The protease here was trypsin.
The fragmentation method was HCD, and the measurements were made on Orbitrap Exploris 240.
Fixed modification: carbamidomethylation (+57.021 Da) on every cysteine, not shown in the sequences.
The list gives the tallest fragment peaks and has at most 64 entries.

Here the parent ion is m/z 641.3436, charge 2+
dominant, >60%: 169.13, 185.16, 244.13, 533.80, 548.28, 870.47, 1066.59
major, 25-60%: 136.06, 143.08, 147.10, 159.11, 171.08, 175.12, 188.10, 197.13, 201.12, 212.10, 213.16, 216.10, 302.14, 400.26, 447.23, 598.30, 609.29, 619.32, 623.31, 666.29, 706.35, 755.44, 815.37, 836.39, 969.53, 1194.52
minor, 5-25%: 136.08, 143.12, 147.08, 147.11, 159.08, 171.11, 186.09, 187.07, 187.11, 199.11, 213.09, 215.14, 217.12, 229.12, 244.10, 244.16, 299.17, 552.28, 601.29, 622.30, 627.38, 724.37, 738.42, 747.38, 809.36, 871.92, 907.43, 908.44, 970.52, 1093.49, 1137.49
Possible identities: {"NTPVDQGGIGPVK": "99%"}
Modified residues: none | Theoretical neutral mass: 1280.6725 Da | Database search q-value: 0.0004 | Residues the ladder does not order: N1-T2, G7-I9, G10-V12
Marked peaks:
147.11 y1
188.10 a2
216.10 b2
400.26 y4
533.80 y11^2
627.38 y7
738.42 y8-NH3
755.44 y8
870.47 y9
969.53 y10
1066.59 y11